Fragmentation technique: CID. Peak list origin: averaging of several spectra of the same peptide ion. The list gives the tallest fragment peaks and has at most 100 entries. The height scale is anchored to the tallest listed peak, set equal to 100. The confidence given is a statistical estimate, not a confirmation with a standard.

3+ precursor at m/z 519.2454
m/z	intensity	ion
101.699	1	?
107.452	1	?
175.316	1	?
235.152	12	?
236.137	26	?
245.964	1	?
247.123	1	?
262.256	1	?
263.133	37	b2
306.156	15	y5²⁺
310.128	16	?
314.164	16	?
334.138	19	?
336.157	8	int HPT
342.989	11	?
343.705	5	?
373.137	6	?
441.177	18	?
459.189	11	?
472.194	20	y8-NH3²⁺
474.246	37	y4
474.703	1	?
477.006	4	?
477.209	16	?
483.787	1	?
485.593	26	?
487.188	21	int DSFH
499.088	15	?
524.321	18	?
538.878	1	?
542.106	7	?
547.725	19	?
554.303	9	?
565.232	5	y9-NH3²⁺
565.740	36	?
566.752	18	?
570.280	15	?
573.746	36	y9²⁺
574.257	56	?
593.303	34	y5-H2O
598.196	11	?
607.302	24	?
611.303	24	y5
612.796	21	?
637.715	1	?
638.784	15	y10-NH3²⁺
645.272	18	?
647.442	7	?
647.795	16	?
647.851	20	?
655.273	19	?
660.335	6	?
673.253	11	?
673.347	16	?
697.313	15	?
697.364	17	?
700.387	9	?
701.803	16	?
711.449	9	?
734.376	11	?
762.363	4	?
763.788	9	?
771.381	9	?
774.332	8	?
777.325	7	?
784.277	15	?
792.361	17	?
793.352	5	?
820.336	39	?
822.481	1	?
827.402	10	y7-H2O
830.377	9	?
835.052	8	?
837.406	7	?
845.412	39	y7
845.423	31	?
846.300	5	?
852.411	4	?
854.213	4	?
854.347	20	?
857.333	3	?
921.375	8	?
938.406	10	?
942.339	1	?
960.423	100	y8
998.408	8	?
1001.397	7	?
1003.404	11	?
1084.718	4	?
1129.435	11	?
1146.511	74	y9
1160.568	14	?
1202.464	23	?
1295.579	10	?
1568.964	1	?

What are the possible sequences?
YVFWDSFHPTEK
Reliability: 99%
Alternatives: nothing close

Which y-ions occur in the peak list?
y4, y5, y7, y8 and y9.

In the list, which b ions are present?
b2.

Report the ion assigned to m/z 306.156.
The ion observed at m/z 306.156 is y5²⁺. It represents the last 5 residues (HPTEK), charge 2+.